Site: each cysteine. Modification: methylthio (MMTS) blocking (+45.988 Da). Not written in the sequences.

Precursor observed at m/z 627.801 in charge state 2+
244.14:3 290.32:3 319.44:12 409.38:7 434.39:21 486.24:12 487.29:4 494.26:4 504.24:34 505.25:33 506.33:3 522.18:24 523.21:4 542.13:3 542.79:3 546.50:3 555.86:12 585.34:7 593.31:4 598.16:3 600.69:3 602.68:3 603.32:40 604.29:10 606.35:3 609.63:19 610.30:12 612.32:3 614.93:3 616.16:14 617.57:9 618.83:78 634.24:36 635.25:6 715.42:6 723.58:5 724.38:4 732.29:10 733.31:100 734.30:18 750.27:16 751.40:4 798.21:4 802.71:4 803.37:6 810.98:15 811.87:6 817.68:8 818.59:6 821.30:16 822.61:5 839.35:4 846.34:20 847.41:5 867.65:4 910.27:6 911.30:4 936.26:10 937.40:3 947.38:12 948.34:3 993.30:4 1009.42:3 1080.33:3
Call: GSYTLVEADGSR
Match confidence: 0.99
Modified residues: none
Monoisotopic mass: 1253.5888 Da
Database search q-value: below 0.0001
Species: Bemisia tabaci
Precursor neutral mass: 1253.587 Da
Residues the ladder does not order: G1-S2
Fragment ions: 733.31 (y(7)); 618.83 (precursor-H2O 2+); 603.32 (b(6)-H2O); 634.24 (y(6)); 504.24 (b(5)-H2O); 522.18 (b(5)); 846.34 (y(8)); 734.30 (y(7) 13C); 750.27 (b(7)); 821.30 (b(8)); 616.16 (y(6)-H2O); 555.86 (y(10) 2+); 947.38 (y(9)); 732.29 (b(7)-H2O); 604.29 (b(6)-H2O 13C); 936.26 (b(9)); 635.25 (y(6) 13C); 803.37 (b(8)-H2O); 847.41 (y(8) 13C); 751.40 (b(7) 13C); 593.31 (a(6)); 494.26 (a(5)); 993.30 (b(10)); 523.21 (b(5) 13C); 244.14 (y(2)-H2O); 937.40 (b(9) 13C); 1080.33 (b(11)); 948.34 (y(9) 13C)

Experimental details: Organism of origin: Bemisia tabaci. Whole-body proteomes of nine laboratory-reared whitefly populations from two cryptic species (MEAM1 and MED) differing in their ability to transmit Tomato yellow leaf curl virus were compared. The aim was to find insect and bacterial symbiont proteins associated with efficient virus transmission, with three biological and three technical replicates per population. The sample: material: whole adult insects; medium: cotton seedlings. For digestion, trypsin was used. The spectra were recorded on LTQ Orbitrap Velos. The fragment scans are low resolution (about ±0.5 m/z).